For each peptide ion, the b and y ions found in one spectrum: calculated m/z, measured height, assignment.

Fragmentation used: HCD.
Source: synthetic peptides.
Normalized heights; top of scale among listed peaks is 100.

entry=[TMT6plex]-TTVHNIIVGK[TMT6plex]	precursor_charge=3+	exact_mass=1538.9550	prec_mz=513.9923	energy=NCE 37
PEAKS
334.700   46 = b4++
376.276   6 = y1
391.722   100 = b5++
432.266   6 = b2
433.297   32 = y2
448.264   16 = b6++
504.806   1 = b7++
505.321   1 = y7++
531.334   34 = b3
532.366   48 = y3
645.450   27 = y4
668.393   8 = b4
758.534   4 = y5
782.436   2 = b5
872.577   2 = y6

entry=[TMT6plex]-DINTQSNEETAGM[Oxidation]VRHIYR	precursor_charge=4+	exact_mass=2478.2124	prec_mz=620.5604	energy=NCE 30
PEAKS
175.119   22 = y1
338.182   3 = y2
345.197   22 = b1
407.217   3 = y10+++
422.251   2 = y6++
451.266   2 = y3
458.281   53 = b2
493.245   1 = y12+++
524.279   20 = y8++
559.798   27 = y9++
572.324   100 = b3
588.325   8 = y4
610.322   81 = y10++
673.372   33 = b4
674.843   67 = y11++
712.348   3 = y18+++
739.364   33 = y12++
796.386   27 = y13++
801.430   23 = b5
839.902   51 = y14++
888.462   9 = b6
903.931   3 = y15++
1002.505   3 = b7

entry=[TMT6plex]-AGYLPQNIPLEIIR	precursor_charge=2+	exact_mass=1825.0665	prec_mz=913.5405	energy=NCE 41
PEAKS
175.119   38 = y1
288.203   7 = y2
301.207   24 = b1
358.229   49 = b2
401.287   18 = y3
521.292   100 = b3
530.330   5 = y4
548.330   1 = y9++
634.376   67 = b4
643.414   3 = y5
731.429   2 = b5
740.466   31 = y6
853.551   9 = y7
859.488   9 = b6
967.594   6 = y8
973.530   24 = b7
1086.615   8 = b8
1095.652   4 = y9
1192.705   50 = y10
1305.789   8 = y11
1468.852   2 = y12
1525.874   7 = y13

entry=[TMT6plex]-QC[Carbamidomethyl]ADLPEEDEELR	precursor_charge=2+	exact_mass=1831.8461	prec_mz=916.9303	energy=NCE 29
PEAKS
175.119   15 = y1
288.203   33 = y2
358.229   32 = b1
417.246   7 = y3
518.259   13 = b2
546.288   50 = y4
589.297   4 = b3
661.315   7 = y5
704.323   100 = b4
790.358   15 = y6
817.408   48 = b5
1016.453   36 = y8
1043.503   13 = b7
1129.537   78 = y9
1244.564   8 = y10
1287.572   32 = b9
1315.601   14 = y11
1416.615   6 = b10
1475.632   23 = y12
1545.658   26 = b11
1658.742   6 = b12

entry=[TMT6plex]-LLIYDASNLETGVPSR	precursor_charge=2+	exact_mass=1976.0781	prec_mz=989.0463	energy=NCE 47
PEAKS
175.119   32 = y1
262.151   2 = y2
343.254   100 = b1
359.204   22 = y3
456.338   53 = b2
458.272   4 = y4
515.294   6 = y5
569.422   22 = b3
616.341   10 = y6
732.486   4 = b4
847.513   14 = b5
858.468   3 = y8
918.550   3 = b6
1005.582   2 = b7
1119.625   1 = b8
1130.580   4 = y11

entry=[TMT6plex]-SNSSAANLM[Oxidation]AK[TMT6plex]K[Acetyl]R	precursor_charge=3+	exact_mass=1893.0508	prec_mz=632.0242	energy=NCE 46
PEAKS
175.119   93 = y1
317.202   40 = b1
345.224   22 = y2
351.745   12 = y3++
387.263   27 = y4++
431.245   38 = b2
518.277   41 = b3
605.309   75 = b4
676.346   100 = b5
702.482   5 = y3
747.383   70 = b6
773.519   15 = y4
861.426   68 = b7
974.510   13 = b8

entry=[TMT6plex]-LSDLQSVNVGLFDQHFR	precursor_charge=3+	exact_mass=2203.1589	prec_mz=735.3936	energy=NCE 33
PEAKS
175.119   8 = y1
294.156   1 = y4++
322.187   11 = y2
343.254   5 = b1
351.670   3 = y5++
425.204   11 = y6++
430.286   2 = b2
459.246   10 = y3
481.746   6 = y7++
510.257   16 = y8++
545.313   49 = b3
559.791   8 = y9++
587.305   30 = y4
616.812   6 = y10++
658.397   47 = b4
666.346   2 = y11++
702.332   22 = y5
709.862   1 = y12++
786.456   48 = b5
849.400   44 = y6
873.488   47 = b6
962.484   18 = y7
972.556   17 = b7
1019.506   100 = y8
1086.599   24 = b8
1118.574   21 = y9
1185.668   4 = b9
1232.617   35 = y10
1242.689   5 = b10
1331.686   3 = y11
1355.773   1 = b11
1418.718   4 = y12

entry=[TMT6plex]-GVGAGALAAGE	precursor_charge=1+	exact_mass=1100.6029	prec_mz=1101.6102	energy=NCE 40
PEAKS
148.060   2 = y1
205.082   4 = y2
276.119   2 = y3
287.192   63 = b1
386.260   38 = b2
443.282   50 = b3
514.319   44 = b4
571.340   100 = b5
642.377   83 = b6
755.461   29 = b7
826.498   10 = b8
897.536   1 = b9

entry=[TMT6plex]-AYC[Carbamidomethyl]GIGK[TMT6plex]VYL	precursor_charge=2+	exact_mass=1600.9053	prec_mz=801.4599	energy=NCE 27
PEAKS
301.207   25 = b1
464.271   18 = b2
604.847   34 = b7++
624.301   13 = b3
654.381   87 = b8++
681.323   6 = b4
735.913   100 = b9++
794.407   16 = b5
808.513   22 = y5
978.619   15 = y7
1138.649   12 = y8
1301.713   16 = y9

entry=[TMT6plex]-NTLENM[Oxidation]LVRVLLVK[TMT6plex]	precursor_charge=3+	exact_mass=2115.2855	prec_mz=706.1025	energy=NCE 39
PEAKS
344.213   42 = b1
376.276   100 = y1
445.261   25 = b2
475.344   67 = y2
478.845   8 = y6++
528.379   17 = y7++
558.345   25 = b3
584.921   17 = y8++
588.428   58 = y3
658.863   8 = b9++
687.387   50 = b4
701.512   42 = y4
715.460   17 = y10++
800.581   33 = y5
801.430   25 = b5

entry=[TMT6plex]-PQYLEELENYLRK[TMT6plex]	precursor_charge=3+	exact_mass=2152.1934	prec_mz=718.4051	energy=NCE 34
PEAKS
376.276   40 = y1
404.766   5 = y4++
455.282   18 = b2
461.787   100 = y5++
582.851   68 = y7++
618.345   19 = b3
647.372   30 = y8++
711.893   15 = y9++
731.429   20 = b4
768.435   19 = y10++
849.967   21 = y11++
860.472   23 = b5
889.470   10 = b12++
913.996   12 = y12++
922.567   6 = y5
989.514   42 = b6
1102.598   10 = b7
1231.641   14 = b8

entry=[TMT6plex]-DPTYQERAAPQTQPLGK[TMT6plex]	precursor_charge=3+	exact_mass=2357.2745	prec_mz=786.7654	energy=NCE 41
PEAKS
322.221   3 = y4++
345.197   100 = b1
376.276   14 = y1
433.297   39 = y2
442.250   2 = b2
543.298   11 = b3
546.381   13 = y3
560.285   8 = b7++
595.804   2 = b8++
631.322   5 = b9++
643.434   69 = y4
679.849   1 = b10++
698.417   6 = y11++
706.361   11 = b4
743.878   4 = b11++
794.402   4 = b12++
834.419   10 = b5
858.431   5 = b13++
872.540   5 = y6
906.958   2 = b14++
908.499   1 = y14++
963.462   4 = b6
1007.550   20 = y16++
1097.652   6 = y8
1168.689   1 = y9
1239.726   2 = y10
1261.637   1 = b9